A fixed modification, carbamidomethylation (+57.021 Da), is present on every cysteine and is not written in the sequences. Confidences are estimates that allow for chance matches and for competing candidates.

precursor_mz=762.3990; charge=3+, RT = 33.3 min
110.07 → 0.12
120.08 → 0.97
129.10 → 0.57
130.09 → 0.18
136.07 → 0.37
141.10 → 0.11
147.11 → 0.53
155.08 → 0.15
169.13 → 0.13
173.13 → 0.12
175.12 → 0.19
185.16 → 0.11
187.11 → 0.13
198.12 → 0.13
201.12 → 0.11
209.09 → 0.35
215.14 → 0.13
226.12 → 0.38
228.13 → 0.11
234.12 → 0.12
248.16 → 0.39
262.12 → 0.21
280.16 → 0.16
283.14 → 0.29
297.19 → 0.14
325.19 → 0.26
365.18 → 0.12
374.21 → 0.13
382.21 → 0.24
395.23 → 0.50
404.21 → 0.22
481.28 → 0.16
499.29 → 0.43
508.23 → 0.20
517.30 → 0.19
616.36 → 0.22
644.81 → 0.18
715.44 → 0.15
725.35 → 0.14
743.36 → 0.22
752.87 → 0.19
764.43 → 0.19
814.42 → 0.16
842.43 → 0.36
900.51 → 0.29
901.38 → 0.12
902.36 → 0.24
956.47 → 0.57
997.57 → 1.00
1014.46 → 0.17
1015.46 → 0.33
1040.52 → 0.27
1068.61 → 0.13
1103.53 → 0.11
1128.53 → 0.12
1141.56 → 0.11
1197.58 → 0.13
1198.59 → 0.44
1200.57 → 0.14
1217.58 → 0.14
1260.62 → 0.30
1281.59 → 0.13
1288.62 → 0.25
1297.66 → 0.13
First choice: ETGRVEAVNFNAPGQVVIAGEK
Estimated confidence: 99%
Explained intensity: 57%
Bonds covered: 12 of 21
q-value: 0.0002
Measured neutral mass: 2284.175 Da
Stretches of unproven order: E1-A7, G14-Q15, A19-E21
Peaks accounted for:
y1: 147.11
y4: 404.21
y5: 517.30
y6: 616.36
y7: 715.44
y9: 900.51
y10: 997.57
y10++: 499.29
y11: 1068.61
b7: 743.36
b8: 842.43
b9: 956.47
b10: 1103.53
b11: 1217.58
b12: 1288.62
b12++: 644.81
y1-H2O: 129.10
y1-NH3: 130.09
b7-H2O: 725.35
b11-NH3: 1200.57
a12: 1260.62
internal PG: 155.08
internal APG: 226.12
internal QV: 228.13
internal NF-CO: 234.12
internal NF: 262.12
internal NAP: 283.14
internal PGQV: 382.21
internal PGQVV: 481.28
imm. F: 120.08

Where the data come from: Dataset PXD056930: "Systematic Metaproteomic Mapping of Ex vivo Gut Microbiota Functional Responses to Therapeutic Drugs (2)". Sample details: organism: human gut metagenome; material: feces (ex vivo cultured gut microbiota). Proteins were cut into peptides with trypsin. Instrument and fragmentation method: Orbitrap Exploris 480, HCD.